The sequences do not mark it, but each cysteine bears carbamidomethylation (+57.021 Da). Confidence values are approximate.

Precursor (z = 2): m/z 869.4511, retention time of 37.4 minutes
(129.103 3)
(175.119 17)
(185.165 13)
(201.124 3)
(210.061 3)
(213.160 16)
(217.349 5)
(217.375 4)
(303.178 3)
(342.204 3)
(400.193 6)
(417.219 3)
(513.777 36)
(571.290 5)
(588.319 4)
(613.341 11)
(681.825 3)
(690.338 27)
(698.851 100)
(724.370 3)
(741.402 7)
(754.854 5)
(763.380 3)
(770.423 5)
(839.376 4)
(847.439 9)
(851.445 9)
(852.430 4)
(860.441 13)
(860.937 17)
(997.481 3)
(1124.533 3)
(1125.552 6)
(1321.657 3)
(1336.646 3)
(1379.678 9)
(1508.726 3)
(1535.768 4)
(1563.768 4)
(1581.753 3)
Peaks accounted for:
| m/z | ion |
|---|---|
| 175.119 | y1 |
| 185.165 | a2 |
| 213.160 | b2 |
| 303.178 | y2 |
| 342.204 | b3 |
| 400.193 | y3-NH3 |
| 417.219 | y3 |
| 513.777 | y8²⁺ |
| 571.290 | y9²⁺ |
| 613.341 | y5 |
| 690.338 | y12-NH3²⁺ |
| 698.851 | y12²⁺ |
| 724.370 | y6-NH3 |
| 741.402 | y6 |
| 754.854 | y13-NH3²⁺ |
| 763.380 | y13²⁺ |
| 852.430 | y7-H2O |
| 860.441 | prec-H2O²⁺ |
| 860.937 | prec-NH3²⁺ |
| 997.481 | b9 |
| 1124.533 | y9-NH3 |
| 1125.552 | b10 |
| 1321.657 | b12 |
| 1379.678 | y12-NH3 |
| 1508.726 | y13-NH3 |
| 1563.768 | b14 |
Candidates:
1. IVEPGTDREQPVNQR 0.99
Modifications: none
Monoisotopic mass: 1736.8806 Da
Precursor error: +4.1 ppm
Source protein: 4-coumarate--CoA ligase (acs-14, Q19339)
Protein's organism: Caenorhabditis elegans
Precursor neutral mass: 1736.888 Da
Order not fixed by the main ion series: I1-V2, P4-T6, R8-E9, P11-V12

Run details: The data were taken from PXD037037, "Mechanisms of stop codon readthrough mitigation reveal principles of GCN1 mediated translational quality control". Species listed for the study: Caenorhabditis elegans and Homo sapiens. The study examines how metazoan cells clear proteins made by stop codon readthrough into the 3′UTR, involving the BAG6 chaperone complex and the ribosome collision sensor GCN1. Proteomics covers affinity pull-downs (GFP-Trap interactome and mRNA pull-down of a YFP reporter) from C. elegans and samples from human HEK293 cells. The digesting enzyme was trypsin. Instrument: Q Exactive HF, HCD.